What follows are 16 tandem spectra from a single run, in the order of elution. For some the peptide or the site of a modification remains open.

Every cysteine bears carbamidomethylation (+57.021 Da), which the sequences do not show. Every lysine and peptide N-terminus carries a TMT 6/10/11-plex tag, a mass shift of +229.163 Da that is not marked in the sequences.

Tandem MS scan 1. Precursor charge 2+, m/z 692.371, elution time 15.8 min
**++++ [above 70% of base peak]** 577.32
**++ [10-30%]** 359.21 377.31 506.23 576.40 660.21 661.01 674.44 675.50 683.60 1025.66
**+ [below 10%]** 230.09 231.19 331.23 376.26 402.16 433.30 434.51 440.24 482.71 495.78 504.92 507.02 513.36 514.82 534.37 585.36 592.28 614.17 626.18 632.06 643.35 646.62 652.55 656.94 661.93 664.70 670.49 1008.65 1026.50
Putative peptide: EPGNMSYK
Reliability: probable
Observed mass: 1382.727 Da
Marked peaks:
| m/z | ion |
|---|---|
| 376.26 | y_1 |
| 626.18 | y_3 |
| 1025.66 | y_7 |
| 359.21 | b_1 |
| 331.23 | a_1 |
| 683.60 | prec-H2O++ |
| 1026.50 | y_7 iso1 |

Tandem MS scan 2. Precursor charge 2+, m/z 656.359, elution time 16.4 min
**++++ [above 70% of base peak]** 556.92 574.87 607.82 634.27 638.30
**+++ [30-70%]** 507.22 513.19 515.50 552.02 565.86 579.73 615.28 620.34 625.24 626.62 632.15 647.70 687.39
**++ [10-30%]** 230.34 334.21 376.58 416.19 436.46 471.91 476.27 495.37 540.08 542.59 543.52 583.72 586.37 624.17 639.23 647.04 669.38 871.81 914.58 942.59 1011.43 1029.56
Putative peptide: RLSTPSASTY
Reliability: confident
Observed mass: 1310.703 Da
Marked peaks:
| m/z | ion |
|---|---|
| 625.24 | y_6 |
| 586.37 | b_3 |
| 687.39 | b_4 |
| 436.46 | b_6++ |
| 942.59 | b_7 |
| 471.91 | b_7++ |
| 1029.56 | b_8 |
| 515.50 | b_8++ |
| 565.86 | b_9++ |
| 669.38 | b_4-H2O |
| 1011.43 | b_8-H2O |
| 647.70 | prec-H2O++ |

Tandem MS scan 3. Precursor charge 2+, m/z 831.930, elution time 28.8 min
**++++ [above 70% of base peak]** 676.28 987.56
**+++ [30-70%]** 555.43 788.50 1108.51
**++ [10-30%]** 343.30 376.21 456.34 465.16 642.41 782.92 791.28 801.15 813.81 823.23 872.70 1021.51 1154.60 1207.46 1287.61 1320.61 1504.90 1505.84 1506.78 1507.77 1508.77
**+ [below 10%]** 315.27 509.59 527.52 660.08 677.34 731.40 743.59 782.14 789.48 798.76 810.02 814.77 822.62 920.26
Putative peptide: LLVSTEDGNENSR
Reliability: confident
Observed mass: 1661.845 Da
Marked peaks:
| m/z | ion |
|---|---|
| 376.21 | y_3 |
| 676.28 | y_6 |
| 791.28 | y_7 |
| 920.26 | y_8 |
| 1021.51 | y_9 |
| 1108.51 | y_10 |
| 1207.46 | y_11 |
| 1320.61 | y_12 |
| 343.30 | b_1 |
| 456.34 | b_2 |
| 555.43 | b_3 |
| 642.41 | b_4 |
| 743.59 | b_5 |
| 987.56 | b_7 |
| 1287.61 | b_10 |
| 315.27 | a_1 |
| 527.52 | a_3 |
| 823.23 | prec-H2O++ |
| 677.34 | y_6 iso1 |

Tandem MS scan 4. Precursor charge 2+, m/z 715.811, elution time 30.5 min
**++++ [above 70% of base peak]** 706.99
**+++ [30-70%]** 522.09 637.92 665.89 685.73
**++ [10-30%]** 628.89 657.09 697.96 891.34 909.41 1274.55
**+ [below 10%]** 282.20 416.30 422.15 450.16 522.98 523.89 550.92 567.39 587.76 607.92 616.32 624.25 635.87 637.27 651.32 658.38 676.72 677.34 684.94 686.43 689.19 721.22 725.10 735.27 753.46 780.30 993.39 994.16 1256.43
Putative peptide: unassigned
Observed mass: 1429.607 Da

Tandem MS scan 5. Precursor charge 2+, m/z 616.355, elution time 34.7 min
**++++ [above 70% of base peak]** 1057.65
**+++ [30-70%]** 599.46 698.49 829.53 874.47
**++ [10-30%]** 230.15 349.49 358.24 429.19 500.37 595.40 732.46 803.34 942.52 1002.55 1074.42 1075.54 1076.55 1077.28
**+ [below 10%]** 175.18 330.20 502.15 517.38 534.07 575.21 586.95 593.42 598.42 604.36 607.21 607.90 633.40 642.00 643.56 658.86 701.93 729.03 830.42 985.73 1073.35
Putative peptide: QAAVVMLDR
Reliability: confident
Observed mass: 1230.695 Da
Marked peaks:
| m/z | ion |
|---|---|
| 175.18 | y_1 |
| 633.40 | y_5 |
| 732.46 | y_6 |
| 803.34 | y_7 |
| 874.47 | y_8 |
| 358.24 | b_1 |
| 429.19 | b_2 |
| 500.37 | b_3 |
| 599.46 | b_4 |
| 698.49 | b_5 |
| 829.53 | b_6 |
| 942.52 | b_7 |
| 1057.65 | b_8 |
| 517.38 | y_4-NH3 |
| 330.20 | a_1 |
| 830.42 | b_6 iso1 |

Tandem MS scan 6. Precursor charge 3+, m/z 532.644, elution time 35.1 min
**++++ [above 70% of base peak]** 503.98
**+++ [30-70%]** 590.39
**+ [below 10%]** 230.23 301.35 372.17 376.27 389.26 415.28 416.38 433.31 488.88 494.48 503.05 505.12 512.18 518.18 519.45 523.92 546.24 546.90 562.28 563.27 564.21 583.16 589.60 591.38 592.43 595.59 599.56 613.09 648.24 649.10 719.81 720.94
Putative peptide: not identified
Observed mass: 1594.910 Da

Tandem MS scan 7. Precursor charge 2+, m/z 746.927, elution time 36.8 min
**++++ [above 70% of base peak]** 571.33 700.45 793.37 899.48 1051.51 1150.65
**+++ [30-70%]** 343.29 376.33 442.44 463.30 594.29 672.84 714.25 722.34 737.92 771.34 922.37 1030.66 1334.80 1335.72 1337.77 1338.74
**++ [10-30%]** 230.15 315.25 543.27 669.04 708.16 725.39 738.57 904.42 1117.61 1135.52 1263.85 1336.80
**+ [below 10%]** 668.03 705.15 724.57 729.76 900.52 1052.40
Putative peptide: LVEEAQMSK
Reliability: confident
Observed mass: 1491.839 Da
Marked peaks:
| m/z | ion |
|---|---|
| 376.33 | y_1 |
| 463.30 | y_2 |
| 594.29 | y_3 |
| 722.34 | y_4 |
| 793.37 | y_5 |
| 922.37 | y_6 |
| 1051.51 | y_7 |
| 1150.65 | y_8 |
| 343.29 | b_1 |
| 442.44 | b_2 |
| 571.33 | b_3 |
| 700.45 | b_4 |
| 771.34 | b_5 |
| 899.48 | b_6 |
| 1030.66 | b_7 |
| 1117.61 | b_8 |
| 904.42 | y_6-H2O |
| 315.25 | a_1 |
| 543.27 | a_3 |
| 737.92 | prec-H2O++ |
| 900.52 | b_6 iso1 |
| 1052.40 | y_7 iso1 |

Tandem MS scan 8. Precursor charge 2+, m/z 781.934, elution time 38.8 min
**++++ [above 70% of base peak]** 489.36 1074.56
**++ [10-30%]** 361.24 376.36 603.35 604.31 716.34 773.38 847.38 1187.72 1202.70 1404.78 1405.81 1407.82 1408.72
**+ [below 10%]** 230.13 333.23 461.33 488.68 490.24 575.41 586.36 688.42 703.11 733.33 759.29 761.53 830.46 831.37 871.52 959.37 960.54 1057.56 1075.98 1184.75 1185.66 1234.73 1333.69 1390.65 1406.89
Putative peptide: MQNINEDLK
Reliability: confident
Observed mass: 1561.853 Da
Marked peaks:
| m/z | ion |
|---|---|
| 376.36 | y_1 |
| 604.31 | y_3 |
| 733.33 | y_4 |
| 847.38 | y_5 |
| 1202.70 | y_8 |
| 361.24 | b_1 |
| 603.35 | b_3 |
| 716.34 | b_4 |
| 830.46 | b_5 |
| 959.37 | b_6 |
| 1187.72 | b_8 |
| 1184.75 | y_8-H2O |
| 333.23 | a_1 |
| 461.33 | a_2 |
| 575.41 | a_3 |
| 688.42 | a_4 |
| 489.36 | y_2 or b_2 |
| 1057.56 | b_7-NH3 or y_7-NH3 |
| 1074.56 | y_7 or b_7 |
| 831.37 | b_5 iso1 |

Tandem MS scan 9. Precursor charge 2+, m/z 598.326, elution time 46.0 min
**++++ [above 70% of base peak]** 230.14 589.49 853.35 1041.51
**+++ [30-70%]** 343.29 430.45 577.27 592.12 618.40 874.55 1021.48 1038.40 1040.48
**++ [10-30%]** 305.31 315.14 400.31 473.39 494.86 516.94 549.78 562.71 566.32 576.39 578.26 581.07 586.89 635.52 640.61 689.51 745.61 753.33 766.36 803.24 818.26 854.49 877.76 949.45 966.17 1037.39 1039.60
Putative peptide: LSGMANAFR
Reliability: confident
Observed mass: 1194.637 Da
Marked peaks:
| m/z | ion |
|---|---|
| 766.36 | y_7 |
| 853.35 | y_8 |
| 343.29 | b_1 |
| 430.45 | b_2 |
| 618.40 | b_4 |
| 689.51 | b_5 |
| 803.24 | b_6 |
| 874.55 | b_7 |
| 1021.48 | b_8 |
| 315.14 | a_1 |
| 589.49 | prec-H2O++ |
| 854.49 | y_8 iso1 |

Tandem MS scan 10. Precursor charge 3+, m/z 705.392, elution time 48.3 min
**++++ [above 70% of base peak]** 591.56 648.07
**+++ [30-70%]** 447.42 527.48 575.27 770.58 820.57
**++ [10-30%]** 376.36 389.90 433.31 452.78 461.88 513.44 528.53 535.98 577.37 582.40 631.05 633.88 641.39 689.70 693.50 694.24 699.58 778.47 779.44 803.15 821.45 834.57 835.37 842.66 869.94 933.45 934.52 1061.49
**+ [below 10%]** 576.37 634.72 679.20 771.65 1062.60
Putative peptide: AGAVLHSGMQINMQAK
Reliability: confident
Observed mass: 2113.154 Da
Marked peaks:
| m/z | ion |
|---|---|
| 376.36 | y_1 |
| 447.42 | y_2 |
| 575.27 | y_3 |
| 820.57 | y_5 |
| 933.45 | y_6 |
| 1061.49 | y_7 |
| 641.39 | b_5 |
| 778.47 | b_6 |
| 389.90 | b_6++ |
| 433.31 | b_7++ |
| 461.88 | b_8++ |
| 527.48 | b_9++ |
| 591.56 | b_10++ |
| 648.07 | b_11++ |
| 770.58 | b_13++ |
| 452.78 | b_8-H2O++ |
| 582.40 | b_10-H2O++ |
| 834.57 | b_14++ or y_13-H2O++ |
| 699.58 | prec-H2O+++ |
| 576.37 | y_3 iso1 |
| 779.44 | b_6 iso1 |
| 821.45 | y_5 iso1 |
| 934.52 | y_6 iso1 |

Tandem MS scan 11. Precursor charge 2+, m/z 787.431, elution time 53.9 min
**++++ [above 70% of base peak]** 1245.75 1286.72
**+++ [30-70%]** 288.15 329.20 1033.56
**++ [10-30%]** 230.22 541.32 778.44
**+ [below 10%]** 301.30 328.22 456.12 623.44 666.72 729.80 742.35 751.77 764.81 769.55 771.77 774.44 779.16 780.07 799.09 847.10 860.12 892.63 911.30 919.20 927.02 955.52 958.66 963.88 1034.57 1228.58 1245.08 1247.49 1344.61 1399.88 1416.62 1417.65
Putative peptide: VPDNQQFLDLR
Reliability: confident
Observed mass: 1572.847 Da
Marked peaks:
| m/z | ion |
|---|---|
| 288.15 | y_2 |
| 1033.56 | y_8 |
| 1245.75 | y_10 |
| 623.44 | y_10++ |
| 329.20 | b_1 |
| 541.32 | b_3 |
| 911.30 | b_6 |
| 1286.72 | b_9 |
| 1399.88 | b_10 |
| 774.44 | y_6-NH3 |
| 1228.58 | y_10-NH3 |
| 301.30 | a_1 |
| 778.44 | prec-H2O++ |
| 1034.57 | y_8 iso1 |

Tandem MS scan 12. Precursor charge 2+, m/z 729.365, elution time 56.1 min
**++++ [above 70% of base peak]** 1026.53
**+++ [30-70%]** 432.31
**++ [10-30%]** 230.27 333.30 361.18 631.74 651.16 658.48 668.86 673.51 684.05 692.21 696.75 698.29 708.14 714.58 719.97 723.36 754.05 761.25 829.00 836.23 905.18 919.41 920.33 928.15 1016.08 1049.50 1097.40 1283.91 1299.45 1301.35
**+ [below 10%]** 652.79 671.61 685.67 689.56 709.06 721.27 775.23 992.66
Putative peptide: MAPCFVNFSR
Reliability: probable
Observed mass: 1456.715 Da
Marked peaks:
| m/z | ion |
|---|---|
| 1026.53 | y_8 |
| 1097.40 | y_9 |
| 361.18 | b_1 |
| 432.31 | b_2 |
| 836.23 | b_5 |
| 1049.50 | b_7 |
| 333.30 | a_1 |

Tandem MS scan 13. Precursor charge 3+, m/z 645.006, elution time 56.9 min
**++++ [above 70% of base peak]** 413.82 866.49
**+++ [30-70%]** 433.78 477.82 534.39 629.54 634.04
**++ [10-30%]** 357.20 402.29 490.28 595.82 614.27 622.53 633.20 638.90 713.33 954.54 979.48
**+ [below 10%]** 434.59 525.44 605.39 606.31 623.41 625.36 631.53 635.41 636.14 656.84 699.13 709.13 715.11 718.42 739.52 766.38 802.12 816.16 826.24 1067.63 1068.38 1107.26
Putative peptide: DPAEALQLPM[Oxidation]GYVQR
Reliability: probable
Observed mass: 1931.996 Da
Marked peaks:
| m/z | ion |
|---|---|
| 402.29 | y_3 |
| 622.53 | y_5 |
| 866.49 | y_7 |
| 433.78 | y_7++ |
| 979.48 | y_8 |
| 490.28 | y_8++ |
| 713.33 | b_5 |
| 357.20 | b_5++ |
| 413.82 | b_6++ |
| 954.54 | b_7 |
| 477.82 | b_7++ |
| 1067.63 | b_8 |
| 534.39 | b_8++ |
| 656.84 | b_10++ |
| 766.38 | b_12++ |
| 816.16 | b_13++ |
| 605.39 | y_5-NH3 |
| 525.44 | b_8-H2O++ |
| 614.27 | a_4 |
| 623.41 | y_5 iso1 |

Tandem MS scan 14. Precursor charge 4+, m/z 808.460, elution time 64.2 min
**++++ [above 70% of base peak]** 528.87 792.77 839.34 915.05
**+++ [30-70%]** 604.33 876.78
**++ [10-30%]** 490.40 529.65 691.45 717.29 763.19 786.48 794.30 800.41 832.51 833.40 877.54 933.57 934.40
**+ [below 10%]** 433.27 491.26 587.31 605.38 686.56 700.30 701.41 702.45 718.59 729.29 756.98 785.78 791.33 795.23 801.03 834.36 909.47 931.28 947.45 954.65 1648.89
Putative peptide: RYLPSPAKPDPNLYNTLDLNGGK
Reliability: confident
Observed mass: 3229.811 Da
Marked peaks:
| m/z | ion |
|---|---|
| 433.27 | y_2 |
| 490.40 | y_3 |
| 604.33 | y_4 |
| 717.29 | y_5 |
| 832.51 | y_6 |
| 686.56 | b_8++ |
| 792.77 | b_10++ |
| 528.87 | b_10+++ |
| 954.65 | b_13++ |
| 691.45 | b_14+++ |
| 729.29 | b_15+++ |
| 876.78 | b_19+++ |
| 933.57 | b_21+++ |
| 587.31 | y_4-NH3 |
| 700.30 | y_5-NH3 |
| 491.26 | y_3 iso1 |
| 605.38 | y_4 iso1 |
| 701.41 | y_5-NH3 iso1 |

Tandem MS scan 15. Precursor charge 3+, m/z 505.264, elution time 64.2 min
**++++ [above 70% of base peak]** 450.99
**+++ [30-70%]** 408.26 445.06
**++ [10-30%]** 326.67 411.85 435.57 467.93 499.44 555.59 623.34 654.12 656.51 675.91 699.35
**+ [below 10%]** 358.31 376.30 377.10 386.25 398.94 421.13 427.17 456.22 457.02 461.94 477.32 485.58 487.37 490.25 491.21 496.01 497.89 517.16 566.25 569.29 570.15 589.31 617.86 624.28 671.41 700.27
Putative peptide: no peptide assigned
Observed mass: 1512.770 Da

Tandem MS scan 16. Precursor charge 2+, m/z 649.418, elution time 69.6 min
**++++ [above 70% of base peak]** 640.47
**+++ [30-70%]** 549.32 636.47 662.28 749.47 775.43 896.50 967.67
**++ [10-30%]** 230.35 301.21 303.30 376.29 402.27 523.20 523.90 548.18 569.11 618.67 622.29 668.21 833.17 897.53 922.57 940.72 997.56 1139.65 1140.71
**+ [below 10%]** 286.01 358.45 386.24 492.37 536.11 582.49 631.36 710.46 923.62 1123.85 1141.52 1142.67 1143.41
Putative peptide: TAFLIFK
Reliability: confident
Observed mass: 1296.821 Da
Marked peaks:
| m/z | ion |
|---|---|
| 376.29 | y_1 |
| 523.20 | y_2 |
| 636.47 | y_3 |
| 749.47 | y_4 |
| 896.50 | y_5 |
| 967.67 | y_6 |
| 402.27 | b_2 |
| 549.32 | b_3 |
| 662.28 | b_4 |
| 775.43 | b_5 |
| 922.57 | b_6 |
| 303.30 | a_1 |
| 640.47 | prec-H2O++ |
| 923.62 | b_6 iso1 |

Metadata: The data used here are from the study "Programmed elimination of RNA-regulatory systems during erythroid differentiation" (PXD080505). Species listed for the study: Homo sapiens and Mus musculus. Sorted reticulocytes lysed in urea, reduced/alkylated, chloroform-methanol precipitated, Trypsin/LysC digested, TMT labeled, pooled, basic pH reversed-phase fractionated (12 fractions), nanoLC on Accucore C18, Orbitrap Lumos/Ascend with FAIMS in SPS-MS3 mode. Conditions of this sample: material: sorted blood reticulocytes; method: TMT multiplexed, SPS-MS3 with FAIMS; fraction: BPRP fraction 03. Protease for the digest: trypsin. The technique used to fragment the peptides was CID. Fragment tolerance: 0.5 m/z.